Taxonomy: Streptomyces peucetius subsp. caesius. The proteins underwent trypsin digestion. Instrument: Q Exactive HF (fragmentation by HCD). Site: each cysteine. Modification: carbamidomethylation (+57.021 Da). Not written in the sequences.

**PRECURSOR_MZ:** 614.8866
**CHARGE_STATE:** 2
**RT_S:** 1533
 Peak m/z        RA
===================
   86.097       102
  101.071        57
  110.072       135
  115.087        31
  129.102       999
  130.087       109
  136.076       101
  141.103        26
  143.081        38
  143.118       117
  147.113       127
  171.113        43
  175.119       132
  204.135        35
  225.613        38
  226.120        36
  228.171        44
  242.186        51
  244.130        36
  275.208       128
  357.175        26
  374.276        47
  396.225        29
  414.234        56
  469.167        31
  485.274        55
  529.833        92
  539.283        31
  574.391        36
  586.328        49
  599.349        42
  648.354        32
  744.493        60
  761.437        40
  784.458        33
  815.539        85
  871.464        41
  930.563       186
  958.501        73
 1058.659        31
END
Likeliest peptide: GLKDAGITVVKK (99%)
Modifications: none
Molecular formula: C55H101N15O16
Mass error: +2.9 ppm
Bonds covered: 8 of 11
Neutral mass: 1227.759 Da
Order taken from the database: G1-L2, G6-I7, T8-V9
Fragment matches: 147.113 y1, 275.208 y2, 374.276 y3, 574.391 y5, 744.493 y7, 815.539 y8, 930.563 y9, 1058.659 y10, 529.833 y10^2, 171.113 b2, 414.234 b4, 485.274 b5, 129.102 y1-18, 130.087 y1-17, 396.225 b4-18, 143.118 a2, 357.175 int. DAGI, 86.097 imm L/I